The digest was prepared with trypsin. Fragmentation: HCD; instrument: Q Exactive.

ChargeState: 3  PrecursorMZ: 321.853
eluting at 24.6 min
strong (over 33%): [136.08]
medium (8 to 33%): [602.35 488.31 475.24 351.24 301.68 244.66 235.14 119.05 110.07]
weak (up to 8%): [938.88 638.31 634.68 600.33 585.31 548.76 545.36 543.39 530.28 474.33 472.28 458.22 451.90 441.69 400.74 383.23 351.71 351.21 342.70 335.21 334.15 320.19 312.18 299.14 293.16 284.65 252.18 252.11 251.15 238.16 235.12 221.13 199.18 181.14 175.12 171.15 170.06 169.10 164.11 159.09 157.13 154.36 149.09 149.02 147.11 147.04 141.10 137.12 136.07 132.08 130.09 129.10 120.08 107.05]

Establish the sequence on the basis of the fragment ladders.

Neutral precursor mass: 962.537 Da, from m/z 321.853 at charge 3+.

y ladder as read from the C-terminus, with water plus a proton (19.018) as the base:
y1 181.14: +162.12 = R(+6.02)
y2 238.16: +57.02 = G
y3 351.24: +113.08 = L/I
y4 488.31: +137.07 = H
y5 602.35: +114.04 = N
From the end of the y ladder to the whole peptide (MH+): 361.19 = a gap that this step does not resolve

Putting the steps together: {361.19}NHLGR(+6.02). This is not a full sequence. Any L could be I.

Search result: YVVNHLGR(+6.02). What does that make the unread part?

361.19: YVV, 361.200 by calculation
Its calculated mass is 962.539 Da, and the precursor gives 962.537.

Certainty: 99%
Fragment matches: 110.07 H immonium, 136.08 Y immonium, 164.11 y1-NH3, 181.14 y1, 235.14 a2, 238.16 y2, 244.66 y4²⁺, 251.15 int. HL, 252.11 int. NH, 293.16 y5-NH3²⁺, 301.68 y5²⁺, 342.70 y6-NH3²⁺, 351.21 y6²⁺, 351.24 y3, 400.74 y7²⁺, 488.31 y4, 585.31 y5-NH3, 602.35 y5